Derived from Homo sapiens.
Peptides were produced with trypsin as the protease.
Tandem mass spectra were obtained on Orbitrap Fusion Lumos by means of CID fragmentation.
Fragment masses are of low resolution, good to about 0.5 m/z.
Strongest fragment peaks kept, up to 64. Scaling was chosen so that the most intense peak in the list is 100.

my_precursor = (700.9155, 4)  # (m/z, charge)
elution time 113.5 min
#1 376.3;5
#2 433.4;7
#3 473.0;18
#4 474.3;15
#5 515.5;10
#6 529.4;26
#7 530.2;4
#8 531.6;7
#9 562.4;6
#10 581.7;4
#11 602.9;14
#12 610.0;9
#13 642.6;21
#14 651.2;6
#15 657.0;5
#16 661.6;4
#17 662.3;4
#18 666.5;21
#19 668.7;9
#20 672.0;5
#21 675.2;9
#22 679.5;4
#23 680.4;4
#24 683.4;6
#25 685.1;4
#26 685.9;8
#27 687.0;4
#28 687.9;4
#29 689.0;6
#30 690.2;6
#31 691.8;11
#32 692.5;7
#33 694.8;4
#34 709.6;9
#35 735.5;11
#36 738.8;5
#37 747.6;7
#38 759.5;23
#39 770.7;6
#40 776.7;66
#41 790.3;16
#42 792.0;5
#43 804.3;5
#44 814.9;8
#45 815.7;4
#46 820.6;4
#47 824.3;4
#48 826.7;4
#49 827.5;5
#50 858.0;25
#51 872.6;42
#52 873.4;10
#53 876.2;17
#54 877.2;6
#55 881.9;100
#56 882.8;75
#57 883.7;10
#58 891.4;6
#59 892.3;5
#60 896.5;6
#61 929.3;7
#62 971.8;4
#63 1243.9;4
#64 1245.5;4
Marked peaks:
376.3,y1 +K(+229.16)
433.4,y2 +G
562.4,y3 +E
675.2,y4 +I
610.0,y7++ +GK(+229.16)E
666.5,y8++ +L
759.5,y10++ +GE
872.6,y12++ +PE
929.3,y13++ +L
776.7,y15+++ +LK(+229.16)
474.3,b2 +(+229.16)-ED
473.0,b4++ +LK(+229.16)
529.4,b5++ +L
642.6,b7++ +PE
735.5,b9++ +GE
792.0,b10++ +L
820.6,b11++ +G
709.6,b13+++ +K(+229.16)E
790.3,b15+++ +IE
Best match: (+229.16)-EDLK(+229.16)LPEGELGK(+229.16)EIEGK(+229.16) (confident)
Modified residues: a TMT 6/10/11-plex tag on the N-terminus, a TMT 6/10/11-plex tag on K4, a TMT 6/10/11-plex tag on K12 and a TMT 6/10/11-plex tag on K17; Molecular formula: C114[13C]16H218N24[15N]4O38; Calculated monoisotopic mass: 2799.6405 Da; Precursor error: -2.7 ppm; Share of listed intensity explained: 41%; Cleavages seen: 11 of 16; Protein's organism: Homo sapiens; Neutral mass: 2799.633 Da